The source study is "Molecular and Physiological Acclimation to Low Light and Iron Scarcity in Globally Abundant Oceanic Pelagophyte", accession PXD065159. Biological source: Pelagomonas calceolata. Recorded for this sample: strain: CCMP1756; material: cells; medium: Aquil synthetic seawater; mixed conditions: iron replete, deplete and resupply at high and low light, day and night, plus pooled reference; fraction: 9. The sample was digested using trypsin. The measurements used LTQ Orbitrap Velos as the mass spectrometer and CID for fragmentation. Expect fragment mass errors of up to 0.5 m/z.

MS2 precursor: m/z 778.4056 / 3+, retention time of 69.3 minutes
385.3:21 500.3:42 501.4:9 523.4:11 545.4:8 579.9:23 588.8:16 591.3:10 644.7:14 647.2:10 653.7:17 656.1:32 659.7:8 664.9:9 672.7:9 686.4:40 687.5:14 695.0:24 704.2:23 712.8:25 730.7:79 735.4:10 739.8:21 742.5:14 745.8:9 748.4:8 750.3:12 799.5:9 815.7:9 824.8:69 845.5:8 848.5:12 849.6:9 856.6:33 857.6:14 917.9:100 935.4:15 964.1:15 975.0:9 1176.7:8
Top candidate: (+229.16)-GVSDM(+15.99)IGGTIETAGLWDPLR
How sure: highly likely
Backbone bonds with an ion: 10 of 19
Organism: Pelagomonas calceolata
Order not fixed by the main ion series: G1-M5, G7-I10, P18-R20
Identified fragments:
- 917.9: b16++
- 730.7: b13-H2O++
- 824.8: b15++
- 500.3: y4+
- 686.4: y5+
- 856.6: y7+
- 695.0: b12-H2O++
- 704.2: b12++
- 385.3: y3+
- 653.7: b11++
- 588.8: b10++
- 857.6: y7+ M+1
- 687.5: y5+ M+1
- 848.5: b6+
- 735.4: b5+
- 799.5: y6+
- 501.4: y4+ M+1
- 815.7: b15-H2O++
- 1176.7: b10+